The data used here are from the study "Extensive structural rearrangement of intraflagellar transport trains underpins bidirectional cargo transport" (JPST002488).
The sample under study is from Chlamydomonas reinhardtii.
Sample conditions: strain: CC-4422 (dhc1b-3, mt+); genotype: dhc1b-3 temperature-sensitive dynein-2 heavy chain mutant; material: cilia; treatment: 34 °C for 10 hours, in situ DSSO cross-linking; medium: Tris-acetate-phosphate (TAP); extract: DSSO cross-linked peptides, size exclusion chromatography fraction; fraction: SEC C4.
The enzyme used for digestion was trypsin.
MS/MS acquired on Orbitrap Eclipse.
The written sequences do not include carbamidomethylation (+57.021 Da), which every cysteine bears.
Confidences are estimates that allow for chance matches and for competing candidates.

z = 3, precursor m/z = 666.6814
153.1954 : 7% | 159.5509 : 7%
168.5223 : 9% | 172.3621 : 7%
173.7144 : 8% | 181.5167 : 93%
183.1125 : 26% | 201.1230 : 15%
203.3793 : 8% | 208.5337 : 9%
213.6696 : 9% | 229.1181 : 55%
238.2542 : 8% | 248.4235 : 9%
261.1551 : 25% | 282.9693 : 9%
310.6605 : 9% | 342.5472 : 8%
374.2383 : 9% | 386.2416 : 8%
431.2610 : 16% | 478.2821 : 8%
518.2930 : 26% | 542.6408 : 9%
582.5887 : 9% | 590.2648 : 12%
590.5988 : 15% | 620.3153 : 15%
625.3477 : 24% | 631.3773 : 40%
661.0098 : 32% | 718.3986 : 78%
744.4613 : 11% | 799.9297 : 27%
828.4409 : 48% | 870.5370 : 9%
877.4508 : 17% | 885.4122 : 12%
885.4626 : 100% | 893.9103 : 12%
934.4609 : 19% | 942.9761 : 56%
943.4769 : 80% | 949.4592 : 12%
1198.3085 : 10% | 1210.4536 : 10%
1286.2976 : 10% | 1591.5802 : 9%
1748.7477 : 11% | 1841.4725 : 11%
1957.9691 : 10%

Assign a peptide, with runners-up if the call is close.
LDNGYSVSRDFLLSGLNK (99%)

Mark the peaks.
y2 261.16, y3 374.24, y4 431.26, y5 518.29, y6 631.38, y7 744.46, y11^2 625.35, y13^2 718.40, y14^2 799.93, y15^2 828.44, y16^2 885.46, y17^2 942.98, b2 229.12, y17-NH3^2 934.46, a2 201.12, precursor-NH3^3 661.01, y17^2 isotope 943.48

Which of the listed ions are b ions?
b2.